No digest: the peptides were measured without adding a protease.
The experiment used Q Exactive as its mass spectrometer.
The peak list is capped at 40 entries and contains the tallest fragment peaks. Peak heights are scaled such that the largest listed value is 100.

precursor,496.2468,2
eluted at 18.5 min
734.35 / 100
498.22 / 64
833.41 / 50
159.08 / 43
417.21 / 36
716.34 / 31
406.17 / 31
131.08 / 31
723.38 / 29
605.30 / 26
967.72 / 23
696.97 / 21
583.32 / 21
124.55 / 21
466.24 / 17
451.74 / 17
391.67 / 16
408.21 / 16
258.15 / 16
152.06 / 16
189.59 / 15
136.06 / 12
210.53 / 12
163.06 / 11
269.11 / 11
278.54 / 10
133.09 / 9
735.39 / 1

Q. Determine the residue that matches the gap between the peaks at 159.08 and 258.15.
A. Subtraction gives 99.07, which matches the residue mass of valine (V) (99.07).

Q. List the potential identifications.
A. SAVEKAHSY
Confidence: firm, 99%
Alternatives: none

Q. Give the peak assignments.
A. 269.11 (y2) | 406.17 (y3) | 605.30 (y5) | 734.35 (y6) | 833.41 (y7) | 417.21 (y7²⁺) | 159.08 (b2) | 258.15 (b3) | 723.38 (b7) | 716.34 (y6-H2O) | 408.21 (y7-H2O²⁺) | 131.08 (a2)

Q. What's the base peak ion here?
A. The ion observed at m/z 734.35 is y6. It represents the last 6 residues (EKAHSY), charge 1+.

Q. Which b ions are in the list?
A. b2, b3 and b7.